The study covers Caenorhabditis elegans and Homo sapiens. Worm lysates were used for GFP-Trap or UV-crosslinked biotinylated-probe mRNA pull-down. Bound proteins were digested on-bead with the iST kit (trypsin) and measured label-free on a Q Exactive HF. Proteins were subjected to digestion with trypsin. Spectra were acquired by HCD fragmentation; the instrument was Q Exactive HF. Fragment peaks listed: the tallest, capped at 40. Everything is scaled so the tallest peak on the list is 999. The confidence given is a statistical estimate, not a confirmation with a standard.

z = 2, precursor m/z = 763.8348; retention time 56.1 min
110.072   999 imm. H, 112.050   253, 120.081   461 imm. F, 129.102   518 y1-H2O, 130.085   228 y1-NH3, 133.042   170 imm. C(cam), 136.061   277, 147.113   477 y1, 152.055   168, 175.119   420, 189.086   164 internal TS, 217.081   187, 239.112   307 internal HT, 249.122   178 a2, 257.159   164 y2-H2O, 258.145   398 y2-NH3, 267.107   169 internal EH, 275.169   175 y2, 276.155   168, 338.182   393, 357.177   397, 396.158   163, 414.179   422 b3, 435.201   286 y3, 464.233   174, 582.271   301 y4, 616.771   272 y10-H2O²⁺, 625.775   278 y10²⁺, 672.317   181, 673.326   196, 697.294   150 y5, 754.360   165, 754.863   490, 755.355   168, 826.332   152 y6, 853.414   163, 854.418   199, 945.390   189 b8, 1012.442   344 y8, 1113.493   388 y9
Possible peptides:
#1 FEHTSVEDFC[Carbamidomethyl]QK [confident]
PTMs: carbamidomethylation on C10; Monoisotopic mass: 1525.6507 Da; Mass error: +2.8 ppm; Intensity explained: 63%; From protein: Ubiquinone biosynthesis O-methyltransferase, mitochondrial (coq-3, O18235); Position in protein: 133-144